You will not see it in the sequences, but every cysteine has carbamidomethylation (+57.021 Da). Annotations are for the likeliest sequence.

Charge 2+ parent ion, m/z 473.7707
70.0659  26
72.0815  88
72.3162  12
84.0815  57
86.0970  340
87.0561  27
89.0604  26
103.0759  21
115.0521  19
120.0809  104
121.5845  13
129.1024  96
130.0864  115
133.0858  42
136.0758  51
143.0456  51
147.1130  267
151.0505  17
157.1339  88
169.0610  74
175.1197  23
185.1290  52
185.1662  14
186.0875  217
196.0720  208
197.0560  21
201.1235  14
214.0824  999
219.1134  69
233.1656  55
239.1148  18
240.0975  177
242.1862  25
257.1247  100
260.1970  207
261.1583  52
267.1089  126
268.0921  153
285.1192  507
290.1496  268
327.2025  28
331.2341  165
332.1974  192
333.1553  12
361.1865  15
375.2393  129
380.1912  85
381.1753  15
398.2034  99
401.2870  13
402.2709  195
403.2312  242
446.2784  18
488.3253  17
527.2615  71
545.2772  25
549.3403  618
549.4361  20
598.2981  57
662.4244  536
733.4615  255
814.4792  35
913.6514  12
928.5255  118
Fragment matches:
y(1) +K: 147.1130
y(2) +I: 260.1970
y(3) +A: 331.2341
y(4) +A: 402.2709
y(5) +F: 549.3403
y(6) +L: 662.4244
y(7) +A: 733.4615
b(1) +[Formyl]-N: 143.0456
b(2) +A: 214.0824
b(3) +A: 285.1192
b(4) +L: 398.2034
b(5) +F: 545.2772
y(1)-H2O: 129.1024
y(1)-NH3: 130.0864
y(2)-H2O: 242.1862
b(2)-H2O: 196.0720
b(2)-NH3: 197.0560
b(3)-H2O: 267.1089
b(3)-NH3: 268.0921
b(4)-H2O: 380.1912
b(4)-NH3: 381.1753
b(5)-H2O: 527.2615
b(6)-H2O: 598.2981
a(1): 115.0521
a(2): 186.0875
a(3): 257.1247
internal AL-CO: 157.1339
internal AL: 185.1290
internal FA: 219.1134
internal LF-CO: 233.1656
internal LF: 261.1583
internal FAA: 290.1496
internal ALF: 332.1974
internal AALF: 403.2312
imm. K-NH3: 84.0815
imm. L/I: 86.0970
imm. N: 87.0561
imm. F: 120.0809
Proposed sequence: [Formyl]-NAALFAAIK 60%

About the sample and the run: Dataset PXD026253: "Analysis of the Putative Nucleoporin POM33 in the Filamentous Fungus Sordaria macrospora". The analysed material came from Sordaria macrospora. Mycelium grown 3 d in liquid BMM; anti-TagRFP-T immunoprecipitation on Protein G Dynabeads; SDS-PAGE, lanes cut into 4 pieces, tryptic in-gel digestion, C18 StageTips; nanoLC C18 94 min gradient, Q Exactive HF, top10 HCD DDA; MaxQuant LFQ. Sample conditions: material: mycelium; medium: biomalt maize medium (BMM), liquid; time: 3 days growth; extract: anti-TagRFP-T pulldown, in-gel tryptic digest. Enzyme used for proteolysis: trypsin. The experiment used Q Exactive HF as its mass spectrometer. Peaks come from MaxQuant's processed lists, in which most multiply charged fragments are given as 1+.